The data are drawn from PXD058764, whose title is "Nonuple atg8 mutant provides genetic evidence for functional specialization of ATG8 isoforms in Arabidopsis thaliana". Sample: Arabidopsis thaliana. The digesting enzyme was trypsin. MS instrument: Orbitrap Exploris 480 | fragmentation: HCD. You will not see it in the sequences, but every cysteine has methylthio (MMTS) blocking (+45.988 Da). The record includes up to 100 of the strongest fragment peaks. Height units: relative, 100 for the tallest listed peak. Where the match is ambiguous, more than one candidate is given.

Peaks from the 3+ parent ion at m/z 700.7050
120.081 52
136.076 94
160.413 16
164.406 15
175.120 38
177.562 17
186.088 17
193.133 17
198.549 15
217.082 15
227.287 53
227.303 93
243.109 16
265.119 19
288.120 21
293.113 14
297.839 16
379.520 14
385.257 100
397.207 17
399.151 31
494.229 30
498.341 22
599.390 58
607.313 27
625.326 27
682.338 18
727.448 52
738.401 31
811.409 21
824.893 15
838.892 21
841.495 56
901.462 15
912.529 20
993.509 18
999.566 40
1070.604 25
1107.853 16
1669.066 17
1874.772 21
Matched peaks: 175.12 [y1]; 385.26 [y3]; 193.13 [y3++]; 498.34 [y4]; 599.39 [y5]; 727.45 [y6]; 841.50 [y7]; 912.53 [y8]; 999.57 [y9]; 1070.60 [y10]; 397.21 [b4]; 625.33 [b6]; 738.40 [b7]; 901.46 [b8]; 494.23 [b5-H2O]; 607.31 [b6-H2O]; 186.09 [internal AN]; 243.11 [internal NQ]; 265.12 [internal YE-CO]; 288.12 [internal EAS]; 293.11 [internal YE]; 399.15 [internal GPED]; 136.08 [imm Y]
What it could be: {"LGPEDLIYEASANQTLPLR": 0.99}
Molecular formula: C93H150N24O31; Calculated mass: 2099.0899 Da; Mass error: +1.6 ppm; Bonds covered: 13 of 18; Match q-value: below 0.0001